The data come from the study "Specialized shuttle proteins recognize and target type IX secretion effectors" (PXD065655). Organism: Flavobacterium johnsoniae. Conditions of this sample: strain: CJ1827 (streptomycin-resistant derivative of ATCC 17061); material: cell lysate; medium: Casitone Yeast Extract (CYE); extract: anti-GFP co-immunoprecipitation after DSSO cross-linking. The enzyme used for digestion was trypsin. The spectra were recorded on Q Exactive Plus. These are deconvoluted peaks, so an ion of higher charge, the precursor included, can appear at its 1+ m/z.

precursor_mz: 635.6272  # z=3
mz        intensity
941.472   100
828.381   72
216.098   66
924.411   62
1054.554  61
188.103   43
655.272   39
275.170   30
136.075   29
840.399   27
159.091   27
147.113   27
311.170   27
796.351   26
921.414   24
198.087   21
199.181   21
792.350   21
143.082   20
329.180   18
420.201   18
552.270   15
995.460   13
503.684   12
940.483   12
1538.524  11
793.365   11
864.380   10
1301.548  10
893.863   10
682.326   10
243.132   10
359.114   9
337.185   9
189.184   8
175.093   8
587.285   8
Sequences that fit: {"FQTDYLAAAGADESW(kyn)GAK": 0.40, "something else": 0.60}
Explained peaks: 136.075 imm. Y | 147.113 y(1) | 159.091 imm. W | 275.170 y(3) | 552.270 y(5) | 655.272 b(5) | 796.351 y(7) | 924.411 y(9) | 995.460 y(10)